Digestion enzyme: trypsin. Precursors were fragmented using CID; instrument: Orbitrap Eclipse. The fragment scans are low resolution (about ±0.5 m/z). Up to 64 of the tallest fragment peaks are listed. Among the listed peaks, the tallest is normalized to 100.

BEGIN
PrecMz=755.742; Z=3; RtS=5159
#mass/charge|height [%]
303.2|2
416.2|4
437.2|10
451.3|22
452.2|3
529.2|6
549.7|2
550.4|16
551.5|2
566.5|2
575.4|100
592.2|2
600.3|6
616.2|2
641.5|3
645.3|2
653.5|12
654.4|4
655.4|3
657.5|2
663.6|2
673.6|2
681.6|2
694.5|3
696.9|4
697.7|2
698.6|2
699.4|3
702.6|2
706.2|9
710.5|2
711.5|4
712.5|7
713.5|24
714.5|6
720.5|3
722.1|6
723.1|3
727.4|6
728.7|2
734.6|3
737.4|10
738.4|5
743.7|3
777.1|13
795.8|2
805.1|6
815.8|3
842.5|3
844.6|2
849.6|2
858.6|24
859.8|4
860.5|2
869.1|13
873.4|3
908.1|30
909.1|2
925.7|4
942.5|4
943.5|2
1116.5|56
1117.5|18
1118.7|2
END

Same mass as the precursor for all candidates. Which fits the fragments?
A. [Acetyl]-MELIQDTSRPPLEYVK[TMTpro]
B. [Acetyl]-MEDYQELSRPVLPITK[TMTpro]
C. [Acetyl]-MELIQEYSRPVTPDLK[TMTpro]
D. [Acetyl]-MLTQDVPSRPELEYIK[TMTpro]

A = [Acetyl]-MELIQDTSRPPLEYVK[TMTpro]. Tally of matched b and y ions: 21 for A, 5 for B, 11 for C and 4 for D.

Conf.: near certain
Peak labels: 451.3 (y(1)), 550.4 (y(2)), 713.5 (y(3)), 842.5 (y(4)), 575.4 (y(7)²⁺), 653.5 (y(8)²⁺), 696.9 (y(9)²⁺), 805.1 (y(11)²⁺), 869.1 (y(12)²⁺), 925.7 (y(13)²⁺), 303.2 (b(2)), 416.2 (b(3)), 529.2 (b(4)), 873.4 (b(7)), 437.2 (b(7)²⁺), 1116.5 (b(9)), 712.5 (b(12)²⁺), 777.1 (b(13)²⁺), 858.6 (b(14)²⁺), 908.1 (b(15)²⁺), 942.5 (b(8)-H2O), 452.2 (y(1) iso1), 551.5 (y(2) iso1), 714.5 (y(3) iso1), 943.5 (b(8)-H2O iso1), 1117.5 (b(9) iso1)